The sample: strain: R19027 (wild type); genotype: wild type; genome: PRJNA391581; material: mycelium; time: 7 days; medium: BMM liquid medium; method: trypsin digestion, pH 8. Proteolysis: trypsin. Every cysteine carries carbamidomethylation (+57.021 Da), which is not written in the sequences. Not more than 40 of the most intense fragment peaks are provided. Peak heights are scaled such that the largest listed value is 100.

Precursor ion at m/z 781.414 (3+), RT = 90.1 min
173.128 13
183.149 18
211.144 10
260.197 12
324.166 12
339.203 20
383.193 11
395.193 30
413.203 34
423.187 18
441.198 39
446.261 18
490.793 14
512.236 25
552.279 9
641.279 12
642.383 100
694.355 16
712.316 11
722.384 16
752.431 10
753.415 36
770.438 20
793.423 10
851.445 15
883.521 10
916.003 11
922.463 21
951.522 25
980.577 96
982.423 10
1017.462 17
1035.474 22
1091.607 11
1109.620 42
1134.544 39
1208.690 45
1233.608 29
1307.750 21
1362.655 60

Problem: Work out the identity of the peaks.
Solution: 642.383 is y6, 980.577 is y9, 1362.655 is b13, 1208.690 is y11, 1109.620 is y10, 1134.544 is b11, 441.198 is b4, 753.415 is y7-NH3, 413.203 is a4, 1233.608 is b12, 951.522 is y18++, 512.236 is b5, 1035.474 is b10, 1307.750 is y12, 770.438 is y7, 339.203 is int(PIQ), 183.149 is int(PI-CO), 423.187 is b4-H2O, 446.261 is y4, 1017.462 is b10-H2O, 490.793 is y9++, 641.279 is b6, 324.166 is int(VSH), 260.197 is y2, 383.193 is int(PVGE), 1091.607 is y10-H2O, 712.316 is b7, 916.003 is y17++, 752.431 is y7-H2O, 211.144 is int(PI), 883.521 is y8

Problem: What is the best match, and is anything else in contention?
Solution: (pyro)-QESIAEAVSHVVEPIQPVGELK - firm, 99%

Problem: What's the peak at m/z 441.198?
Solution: The peak at m/z 441.198 is assigned to b4, which represents the first 4 residues (QESI), charge 1+.

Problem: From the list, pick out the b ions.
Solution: b4, b5, b6, b7, b10, b11, b12 and b13.

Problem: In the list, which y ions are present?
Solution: y2, y4, y6, y7, y8, y9, y10, y11, y12, y17 and y18.